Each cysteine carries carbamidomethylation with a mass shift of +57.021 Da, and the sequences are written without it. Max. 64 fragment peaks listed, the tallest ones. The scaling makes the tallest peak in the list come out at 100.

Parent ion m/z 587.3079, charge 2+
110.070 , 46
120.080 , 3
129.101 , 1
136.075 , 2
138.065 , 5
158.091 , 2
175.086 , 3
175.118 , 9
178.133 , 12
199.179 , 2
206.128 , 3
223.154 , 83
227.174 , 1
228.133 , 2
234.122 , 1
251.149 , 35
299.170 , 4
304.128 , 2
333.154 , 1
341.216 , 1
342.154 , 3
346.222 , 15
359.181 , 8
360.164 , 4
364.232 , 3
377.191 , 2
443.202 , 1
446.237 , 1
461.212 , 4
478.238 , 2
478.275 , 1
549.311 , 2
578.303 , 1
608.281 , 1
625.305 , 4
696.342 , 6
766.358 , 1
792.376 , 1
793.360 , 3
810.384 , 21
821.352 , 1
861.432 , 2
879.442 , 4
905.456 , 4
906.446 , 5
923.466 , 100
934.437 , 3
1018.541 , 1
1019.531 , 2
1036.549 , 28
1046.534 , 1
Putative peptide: HILNAFTW(ox)R
Reliability: very likely
Competing matches: -
PTMs: oxidation on W8 | Theoretical neutral mass: 1172.6091 Da | Explained intensity: 90% | Cleavages seen: 8 of 8 | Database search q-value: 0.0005 | Protein match: Heat shock protein DnaJ domain protein (Fjoh_4342, A5FBR5) | Protein positions: 132-140 | Observed mass: 1172.601 Da
Peak assignments:
110.070: imm(H)
120.080: imm(F)
158.091: y1-NH3
175.118: y1
199.179: int(IL-CO)
223.154: a2
227.174: int(IL)
228.133: int(LN)
251.149: b2
299.170: int(LNA)
304.128: int(TW(ox))
333.154: int(NAF)
341.216: int(ILN)
346.222: b3-H2O
359.181: y2-H2O
360.164: y2-NH3
364.232: b3
377.191: y2
446.237: int(LNAF)
461.212: y3-NH3
478.238: y3
478.275: b4
549.311: b5
578.303: p-H2O++
608.281: y4-NH3
625.305: y4
696.342: y5
792.376: y6-H2O
793.360: y6-NH3
810.384: y6
905.456: y7-H2O
906.446: y7-NH3
923.466: y7
1018.541: y8-H2O
1019.531: y8-NH3
1036.549: y8

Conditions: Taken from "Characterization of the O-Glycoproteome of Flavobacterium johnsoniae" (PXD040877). Origin (species): Flavobacterium johnsoniae UW101. Sample conditions: strain: UW101; material: soluble fraction; extract: SDS-PAGE gel bands, trypsin digest. enzyme=trypsin. Instrument used: Orbitrap Fusion Lumos.